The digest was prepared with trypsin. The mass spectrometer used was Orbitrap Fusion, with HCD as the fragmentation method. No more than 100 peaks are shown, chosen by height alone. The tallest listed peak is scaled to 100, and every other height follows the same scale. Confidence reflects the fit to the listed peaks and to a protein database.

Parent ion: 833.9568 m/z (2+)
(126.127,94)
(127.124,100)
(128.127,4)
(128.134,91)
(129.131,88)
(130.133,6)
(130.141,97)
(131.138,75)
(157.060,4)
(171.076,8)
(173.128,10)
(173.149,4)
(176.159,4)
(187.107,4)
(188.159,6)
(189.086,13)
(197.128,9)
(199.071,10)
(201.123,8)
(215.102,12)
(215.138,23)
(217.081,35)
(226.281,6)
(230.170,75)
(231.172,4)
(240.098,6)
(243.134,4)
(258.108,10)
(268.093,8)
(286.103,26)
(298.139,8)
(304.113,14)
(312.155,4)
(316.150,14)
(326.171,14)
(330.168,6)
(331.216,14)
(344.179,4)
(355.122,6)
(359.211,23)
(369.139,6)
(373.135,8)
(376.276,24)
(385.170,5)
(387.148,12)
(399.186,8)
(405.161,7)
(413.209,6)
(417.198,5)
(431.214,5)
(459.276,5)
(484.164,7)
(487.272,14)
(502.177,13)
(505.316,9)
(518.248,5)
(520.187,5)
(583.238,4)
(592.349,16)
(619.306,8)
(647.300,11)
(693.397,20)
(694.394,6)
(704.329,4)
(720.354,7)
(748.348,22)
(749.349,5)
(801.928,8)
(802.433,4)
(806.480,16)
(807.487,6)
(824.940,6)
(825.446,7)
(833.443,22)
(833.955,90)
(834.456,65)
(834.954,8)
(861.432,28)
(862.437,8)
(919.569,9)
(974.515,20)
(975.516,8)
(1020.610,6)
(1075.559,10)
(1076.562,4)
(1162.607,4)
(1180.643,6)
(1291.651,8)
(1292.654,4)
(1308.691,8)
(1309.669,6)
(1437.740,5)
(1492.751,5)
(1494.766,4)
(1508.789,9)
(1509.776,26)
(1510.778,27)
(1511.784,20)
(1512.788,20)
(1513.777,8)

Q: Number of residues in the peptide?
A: 10 amino acid residues.

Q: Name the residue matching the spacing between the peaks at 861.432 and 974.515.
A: Subtraction gives 113.083, which matches the residue mass of leucine or isoleucine (L/I) (113.084).

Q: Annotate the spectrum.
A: 376.276 (y1), 505.316 (y2), 592.349 (y3), 693.397 (y4), 806.480 (y5), 919.569 (y6), 1020.610 (y7), 1180.643 (y8), 1308.691 (y9), 359.211 (b1), 487.272 (b2), 647.300 (b3), 748.348 (b4), 861.432 (b5), 974.515 (b6), 1075.559 (b7), 1162.607 (b8), 1291.651 (b9), 331.216 (a1), 459.276 (a2), 619.306 (a3), 720.354 (a4), 833.443 (a5), 824.940 (parent-H2O++), 825.446 (parent-NH3++), 833.955 (parent++), 431.214 (internal-LTSE), 230.170 (whole tag), 126.127 (reporter), 127.124 (reporter), 128.127 (reporter), 128.134 (reporter), 129.131 (reporter), 130.133 (reporter), 130.141 (reporter), 131.138 (reporter), 231.172 (whole tag isotope), 694.394 (y4 isotope), 749.349 (b4 isotope), 807.487 (y5 isotope), 834.456 (parent++ isotope), 834.954 (parent++ 2nd isotope), 862.437 (b5 isotope), 975.516 (b6 isotope), 1076.562 (b7 isotope), 1292.654 (b9 isotope)

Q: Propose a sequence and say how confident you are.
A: [+229.1629]-EQC[+57.0215]TLLTSEK[+229.1629] - 0.99

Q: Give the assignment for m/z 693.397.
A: The peak at m/z 693.397 comes from y4, that is, the last 4 residues (TSEK), charge 1+.

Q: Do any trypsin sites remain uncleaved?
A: Missed cleavages: none.